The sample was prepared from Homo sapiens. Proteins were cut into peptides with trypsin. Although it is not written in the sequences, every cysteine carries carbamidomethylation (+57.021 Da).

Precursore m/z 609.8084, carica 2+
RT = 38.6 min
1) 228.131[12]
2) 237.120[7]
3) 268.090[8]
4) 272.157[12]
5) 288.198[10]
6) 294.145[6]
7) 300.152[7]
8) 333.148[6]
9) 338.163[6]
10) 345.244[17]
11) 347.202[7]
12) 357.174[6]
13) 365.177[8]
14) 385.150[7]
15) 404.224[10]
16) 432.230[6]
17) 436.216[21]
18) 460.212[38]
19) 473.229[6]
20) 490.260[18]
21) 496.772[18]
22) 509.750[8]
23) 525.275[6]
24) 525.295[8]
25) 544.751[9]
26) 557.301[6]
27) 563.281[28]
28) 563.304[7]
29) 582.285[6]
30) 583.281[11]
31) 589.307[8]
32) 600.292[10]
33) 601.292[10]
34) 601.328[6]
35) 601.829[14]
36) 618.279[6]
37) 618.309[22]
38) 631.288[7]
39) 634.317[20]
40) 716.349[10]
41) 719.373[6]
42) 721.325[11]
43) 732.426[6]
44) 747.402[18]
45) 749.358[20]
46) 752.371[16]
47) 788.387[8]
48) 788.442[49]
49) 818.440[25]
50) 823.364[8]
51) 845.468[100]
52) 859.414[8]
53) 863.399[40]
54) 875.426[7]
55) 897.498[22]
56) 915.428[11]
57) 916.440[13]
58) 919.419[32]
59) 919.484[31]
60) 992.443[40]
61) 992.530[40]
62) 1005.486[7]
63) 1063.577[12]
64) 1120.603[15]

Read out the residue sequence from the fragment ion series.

The precursor's neutral mass is 1217.602 Da, given m/z 609.8084 and charge 2+.

y ladder, starting at 19.018 for water plus a proton, read from the C-terminus:
y2 288.198: +269.180 = a gap that may be L/I + R (this step gives no order)
y4 490.260: +202.062 = a gap that may be A + M, or D + S (this step gives no order)
y5 618.309: +128.049 = Q
y6 749.358: +131.049 = M
y7 863.399: +114.041 = N
y8 992.443: +129.044 = E
The whole peptide (MH+) lies 226.17 above the last y ion, matching perhaps L/I + L/I

The steps fix <gap 226.17>ENMQ<gap 202.062><gap 269.180>, where a mass stands for residues that they leave open.

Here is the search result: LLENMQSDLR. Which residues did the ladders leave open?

LL weighs 226.168, for the gap of 226.17.
SD weighs 202.059, for the gap of 202.062.
LR weighs 269.185, for the gap of 269.180.
Calculated mass 1217.607 Da; observed 1217.602 Da.

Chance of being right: 99%
Fragment annotation: {"288.198": "y2", "473.229": "y4-NH3", "490.260": "y4", "544.751": "y9-NH3(2+)", "583.281": "b5-H2O", "601.292": "b5", "618.309": "y5", "749.358": "y6", "863.399": "y7", "992.443": "y8"}